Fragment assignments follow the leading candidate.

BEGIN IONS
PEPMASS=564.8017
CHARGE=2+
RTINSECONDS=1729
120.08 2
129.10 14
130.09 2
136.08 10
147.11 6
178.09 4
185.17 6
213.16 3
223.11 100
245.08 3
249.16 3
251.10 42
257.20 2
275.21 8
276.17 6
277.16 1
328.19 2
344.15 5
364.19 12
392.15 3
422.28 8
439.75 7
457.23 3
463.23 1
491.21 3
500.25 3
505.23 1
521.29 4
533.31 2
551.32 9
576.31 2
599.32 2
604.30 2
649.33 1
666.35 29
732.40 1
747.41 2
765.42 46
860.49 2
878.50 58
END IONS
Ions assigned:
  120.08 Imm-F
  129.10 y1-H2O
  130.09 y1-NH3
  136.08 Imm-Y
  147.11 y1
  185.17 internal LV-CO
  213.16 internal LV
  223.11 a2
  245.08 internal DE
  249.16 internal YL-CO
  251.10 b2
  257.20 y2-H2O
  275.21 y2
  276.17 internal FK
  277.16 internal YL
  328.19 internal LVD
  344.15 internal VDE
  364.19 b3
  392.15 internal DEF
  422.28 y3
  439.75 y7^2
  457.23 internal LVDE
  491.21 internal VDEF
  521.29 y8^2
  533.31 y4-H2O
  551.32 y4
  649.33 y5-NH3
  666.35 y5
  747.41 y6-H2O
  765.42 y6
  860.49 y7-H2O
  878.50 y7
Ranked matches:
1. SYLVDEFKK	0.99
Modified residues: none; Elemental formula: C53H81N11O16; Precursor error: +2.3 ppm; Share of listed intensity explained: 96%; Cleavages seen: 8 of 8; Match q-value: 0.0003; Protein: Chaperone protein DnaK (dnaK, A0A4P6HJ80); Neutral mass: 1127.589 Da; Specificity: one end was not made by the enzyme; Residues whose order the peaks leave open: none

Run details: The digesting enzyme was trypsin. Spectra were acquired by HCD fragmentation; the instrument was Orbitrap Exploris 480.